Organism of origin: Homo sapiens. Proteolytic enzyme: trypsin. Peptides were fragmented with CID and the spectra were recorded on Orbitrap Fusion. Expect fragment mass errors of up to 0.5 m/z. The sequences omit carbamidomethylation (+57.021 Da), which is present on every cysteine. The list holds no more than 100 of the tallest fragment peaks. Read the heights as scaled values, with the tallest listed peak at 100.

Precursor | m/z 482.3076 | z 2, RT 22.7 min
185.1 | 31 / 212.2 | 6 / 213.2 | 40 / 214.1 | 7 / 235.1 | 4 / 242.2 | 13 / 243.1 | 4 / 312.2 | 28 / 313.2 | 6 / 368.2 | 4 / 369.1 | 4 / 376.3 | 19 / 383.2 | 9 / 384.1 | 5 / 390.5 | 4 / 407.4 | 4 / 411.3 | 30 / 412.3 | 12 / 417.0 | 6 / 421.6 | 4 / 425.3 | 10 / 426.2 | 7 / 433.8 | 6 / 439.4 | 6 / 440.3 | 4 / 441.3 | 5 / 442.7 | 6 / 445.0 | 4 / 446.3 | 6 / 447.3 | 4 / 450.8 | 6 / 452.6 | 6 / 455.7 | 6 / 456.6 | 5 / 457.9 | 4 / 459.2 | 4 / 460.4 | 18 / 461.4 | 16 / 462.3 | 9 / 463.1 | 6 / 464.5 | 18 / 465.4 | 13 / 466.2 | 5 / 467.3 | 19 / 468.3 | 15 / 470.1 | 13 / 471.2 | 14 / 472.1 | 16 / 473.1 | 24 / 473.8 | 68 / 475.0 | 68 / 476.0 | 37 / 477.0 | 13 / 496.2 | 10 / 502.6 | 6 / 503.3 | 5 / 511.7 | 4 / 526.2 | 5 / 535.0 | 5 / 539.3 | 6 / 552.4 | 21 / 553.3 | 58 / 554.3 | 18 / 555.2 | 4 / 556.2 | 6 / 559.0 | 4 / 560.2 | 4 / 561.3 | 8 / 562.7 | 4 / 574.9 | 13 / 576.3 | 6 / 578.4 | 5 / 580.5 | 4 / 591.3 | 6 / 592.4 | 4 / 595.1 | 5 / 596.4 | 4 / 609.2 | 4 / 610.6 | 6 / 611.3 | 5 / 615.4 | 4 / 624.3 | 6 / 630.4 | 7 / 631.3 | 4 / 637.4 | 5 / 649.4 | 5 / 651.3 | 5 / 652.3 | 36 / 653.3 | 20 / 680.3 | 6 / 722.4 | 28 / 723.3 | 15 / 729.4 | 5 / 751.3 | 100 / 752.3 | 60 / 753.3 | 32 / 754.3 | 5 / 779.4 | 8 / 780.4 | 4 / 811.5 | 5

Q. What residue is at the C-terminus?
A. Lysine, i.e. K.

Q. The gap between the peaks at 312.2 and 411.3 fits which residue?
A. Measured gap 99.1 versus residue mass 99.1: a match to valine (V).

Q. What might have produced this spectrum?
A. LVVVGAGGVGK(+8) - high, 99%

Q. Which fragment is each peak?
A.
212.2  y2+
368.2  y4+
425.3  y5+
496.2  y6+
553.3  y7+
652.3  y8+
751.3  y9+
376.3  y9++
312.2  b3+
411.3  b4+
539.3  b6+
578.4  b7-H2O+
185.1  a2+
383.2  a4+
213.2  b2+ or y5++
473.1  p-H2O++
554.3  y7+ isotope

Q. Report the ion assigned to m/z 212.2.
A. The identity of the m/z 212.2 peak is y2+: the last 2 residues (GK), charge 1+.

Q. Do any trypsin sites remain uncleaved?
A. No missed cleavages.

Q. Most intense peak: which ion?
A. m/z 751.3 is identified as y9+, representing the last 9 residues (VVGAGGVGK), charge 1+.

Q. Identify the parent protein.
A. GTPase HRas (HRAS, P01112), residues 6 to 16; the same sequence is also encoded elsewhere (other genes: 2).